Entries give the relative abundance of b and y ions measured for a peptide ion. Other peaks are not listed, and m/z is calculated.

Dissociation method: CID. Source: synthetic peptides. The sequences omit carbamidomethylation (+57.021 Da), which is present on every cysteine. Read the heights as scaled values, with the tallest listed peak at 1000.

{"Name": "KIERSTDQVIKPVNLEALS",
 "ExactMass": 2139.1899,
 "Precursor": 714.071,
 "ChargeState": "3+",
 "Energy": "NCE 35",
 "data": {"1494.864": [1, "b13"], "1310.768": [3, "y12"], "1298.743": [6, "b11"], "1182.709": [1, "y11"], "1170.648": [16, "b10"], "1083.641": [5, "y10"], "1057.564": [6, "b9"], "1018.081": [23, "b18 2+"], "1006.555": [62, "y18 2+"], "970.557": [10, "y9"], "961.539": [1000, "b17 2+"], "958.495": [10, "b8"], "926.020": [261, "b16 2+"], "885.491": [9, "y16 2+"], "861.499": [56, "b15 2+"], "842.462": [19, "y8"], "830.437": [28, "b7"], "807.441": [7, "y15 2+"], "804.957": [28, "b14 2+"], "763.925": [2, "y14 2+"], "747.936": [20, "b13 2+"], "745.409": [3, "y7"], "698.401": [19, "b12 2+"], "649.875": [50, "b11 2+"], "646.341": [17, "y6"], "614.362": [15, "b5"], "585.828": [94, "b10 2+"], "542.324": [8, "y10 2+"], "532.298": [7, "y5"], "529.285": [55, "b9 2+"], "527.330": [3, "b4"], "479.751": [11, "b8 2+"], "419.214": [4, "y4"], "415.722": [32, "b7 2+"], "371.229": [5, "b3"], "358.208": [4, "b6 2+"], "290.171": [8, "y3"], "264.169": [2, "b4 2+"], "242.186": [3, "b2"], "219.134": [15, "y2"]}}

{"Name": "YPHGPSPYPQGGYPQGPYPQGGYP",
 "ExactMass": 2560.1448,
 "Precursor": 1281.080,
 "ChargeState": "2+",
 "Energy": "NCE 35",
 "data": {"1943.871": [107, "b18"], "1922.871": [13, "y18"], "1825.818": [1, "y17"], "1780.808": [12, "b17"], "1683.755": [72, "b16"], "1662.755": [76, "y16"], "1626.734": [114, "b15"], "1565.702": [2, "y15"], "1498.675": [7, "b14"], "1437.643": [22, "y14"], "1401.622": [354, "b13"], "1380.622": [14, "y13"], "1323.600": [23, "y12"], "1238.559": [34, "b12"], "1223.548": [1000, "b23 2+"], "1199.548": [10, "y23 2+"], "1181.537": [19, "b11"], "1160.537": [357, "y11"], "1151.022": [4, "y22 2+"], "1142.016": [104, "b22 2+"], "1124.516": [57, "b10"], "1113.506": [62, "b21 2+"], "1084.995": [168, "b20 2+"], "1063.484": [12, "y10"], "1020.966": [10, "b19 2+"], "996.457": [4, "b9"], "972.439": [11, "b18 2+"], "935.426": [97, "y9"], "899.405": [91, "b8"], "878.404": [22, "y8"], "842.381": [3, "b16 2+"], "781.352": [5, "y7"], "736.341": [6, "b7"], "701.315": [1, "b13 2+"], "639.289": [19, "b6"], "618.288": [100, "y6"], "552.257": [1, "b5"], "521.235": [1, "y5"], "455.204": [2, "b4"], "398.182": [3, "b3"], "393.177": [1, "y4"]}}

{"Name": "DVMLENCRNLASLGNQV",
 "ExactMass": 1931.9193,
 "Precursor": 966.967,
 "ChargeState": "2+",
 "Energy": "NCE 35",
 "data": {"1718.831": [1, "y15"], "1687.789": [67, "b15"], "1587.791": [8, "y14"], "1573.746": [64, "b14"], "1516.725": [787, "b13"], "1474.707": [38, "y13"], "1403.641": [289, "b12"], "1345.664": [79, "y12"], "1316.609": [1000, "b11"], "1245.571": [386, "b10"], "1231.621": [48, "y11"], "1132.487": [78, "b9"], "1071.591": [40, "y10"], "1018.444": [87, "b8"], "915.489": [52, "y9"], "909.453": [79, "y16 2+"], "908.427": [838, "b16 2+"], "862.343": [47, "b7"], "859.919": [83, "y15 2+"], "844.398": [56, "b15 2+"], "801.446": [67, "y8"], "794.399": [88, "y14 2+"], "787.377": [33, "b14 2+"], "758.866": [22, "b13 2+"], "702.324": [41, "b12 2+"], "702.313": [41, "b6"], "688.362": [158, "y7"], "673.336": [11, "y12 2+"], "658.808": [20, "b11 2+"], "623.289": [25, "b10 2+"], "617.325": [399, "y6"], "616.314": [11, "y11 2+"], "588.270": [36, "b5"], "536.299": [17, "y10 2+"], "530.293": [132, "y5"], "459.227": [15, "b4"], "417.209": [154, "y4"], "360.188": [20, "y3"], "346.143": [22, "b3"]}}

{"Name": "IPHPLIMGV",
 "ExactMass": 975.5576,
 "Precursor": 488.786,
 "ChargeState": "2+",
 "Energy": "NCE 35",
 "data": {"863.481": [46, "y8"], "859.486": [215, "b8"], "802.464": [512, "b7"], "766.428": [18, "y7"], "671.424": [426, "b6"], "629.369": [84, "y6"], "558.340": [133, "b5"], "532.316": [3, "y5"], "445.256": [831, "b4"], "432.244": [72, "y8 2+"], "430.247": [531, "b8 2+"], "419.232": [96, "y4"], "401.736": [1000, "b7 2+"], "348.203": [63, "b3"], "336.216": [6, "b6 2+"], "306.148": [220, "y3"], "279.674": [5, "b5 2+"], "223.132": [8, "b4 2+"], "211.144": [22, "b2"], "175.108": [160, "y2"]}}

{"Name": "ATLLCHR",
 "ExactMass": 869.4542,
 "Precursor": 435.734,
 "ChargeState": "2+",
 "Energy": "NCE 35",
 "data": {"799.424": [12, "y6"], "698.377": [372, "y5"], "696.350": [146, "b6"], "585.293": [645, "y4"], "559.291": [40, "b5"], "472.209": [927, "y3"], "400.216": [641, "y6 2+"], "399.260": [309, "b4"], "349.692": [1000, "y5 2+"], "348.679": [45, "b6 2+"], "312.178": [325, "y2"], "293.150": [114, "y4 2+"], "286.176": [228, "b3"], "175.119": [501, "y1"], "173.092": [102, "b2"]}}